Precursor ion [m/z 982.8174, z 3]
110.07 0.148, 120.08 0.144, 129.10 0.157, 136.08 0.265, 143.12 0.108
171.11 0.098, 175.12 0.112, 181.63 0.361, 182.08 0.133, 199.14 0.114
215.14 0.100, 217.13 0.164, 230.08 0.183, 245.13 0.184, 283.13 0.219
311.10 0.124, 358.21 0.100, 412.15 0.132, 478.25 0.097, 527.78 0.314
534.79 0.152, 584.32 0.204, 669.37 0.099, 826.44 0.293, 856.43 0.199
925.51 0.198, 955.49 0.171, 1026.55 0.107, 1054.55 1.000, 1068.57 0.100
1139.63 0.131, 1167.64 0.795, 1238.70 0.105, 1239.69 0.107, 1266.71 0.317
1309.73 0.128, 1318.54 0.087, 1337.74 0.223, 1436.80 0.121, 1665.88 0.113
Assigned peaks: 120.08 imm(F), 136.08 imm(Y), 143.12 internal-VA-CO, 171.11 internal-VA, 182.08 y1, 199.14 b2, 215.14 internal-IT, 217.13 internal-PF-CO, 230.08 internal-ND, 245.13 internal-PF, 283.13 y2, 311.10 internal-YM[+15.9949], 358.21 internal-PFI, 412.15 y3-H2O, 527.78 b9++, 584.32 b10++, 669.37 b12++, 826.44 b7, 925.51 b8, 1026.55 a9, 1054.55 b9, 1167.64 b10, 1238.70 a11, 1266.71 b11, 1337.74 b12, 1665.88 b15
Putative peptide: VVLQRDDVELVAVNDPFITTEYM[+15.9949]TY [very high]
Mods: oxidation on M23
Monoisotopic mass: 2945.4368 Da
Precursor mass error: -2.2 ppm
Bonds covered: 10 of 24
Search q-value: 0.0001
Termini: one end was not made by the enzyme
Order taken from the database: L3-D7, V13-D15, P16-M23

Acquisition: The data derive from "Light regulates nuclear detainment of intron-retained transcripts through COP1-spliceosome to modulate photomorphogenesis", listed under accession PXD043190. organism=Arabidopsis thaliana. Experimental condition: genotype: DCS3 overexpression (HA tag); treatment: immunoprecipitation bait DCS3 (HA tag). Proteins were subjected to digestion with trypsin. MS/MS on Orbitrap Fusion, fragmentation by HCD.